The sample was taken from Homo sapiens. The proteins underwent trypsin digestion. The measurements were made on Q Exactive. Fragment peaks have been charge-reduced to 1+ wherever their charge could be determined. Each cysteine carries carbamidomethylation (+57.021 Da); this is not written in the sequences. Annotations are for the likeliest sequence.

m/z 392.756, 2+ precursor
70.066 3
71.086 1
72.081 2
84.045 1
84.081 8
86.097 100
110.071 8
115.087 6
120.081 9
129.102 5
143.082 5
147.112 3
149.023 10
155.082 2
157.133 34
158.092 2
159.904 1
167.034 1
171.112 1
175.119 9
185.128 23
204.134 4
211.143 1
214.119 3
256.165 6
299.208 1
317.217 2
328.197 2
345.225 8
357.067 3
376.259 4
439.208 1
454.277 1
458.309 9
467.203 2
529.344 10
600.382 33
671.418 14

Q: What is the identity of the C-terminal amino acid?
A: That is arginine (R).

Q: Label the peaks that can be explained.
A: 86.097: imm. L/I, 115.087: AA-CO internal, 143.082: AA internal, 157.133: a2, 158.092: y1-NH3, 171.112: LG internal, 175.119: y1, 185.128: b2, 214.119: AAA internal, 256.165: b3, 328.197: y3-NH3, 345.225: y3, 458.309: y4, 529.344: y5, 600.382: y6, 671.418: y7

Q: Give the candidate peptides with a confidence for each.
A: LAAALGIR
Estimated confidence: 98%

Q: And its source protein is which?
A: Coagulation factor V (F5, P12259), residues 730 to 737; number of other genes with the same peptide: 1.

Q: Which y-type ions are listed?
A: y1, y3, y4, y5, y6 and y7.

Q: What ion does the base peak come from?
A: The ion at m/z 86.097 is imm. L/I, corresponding to the immonium ion of leucine or isoleucine.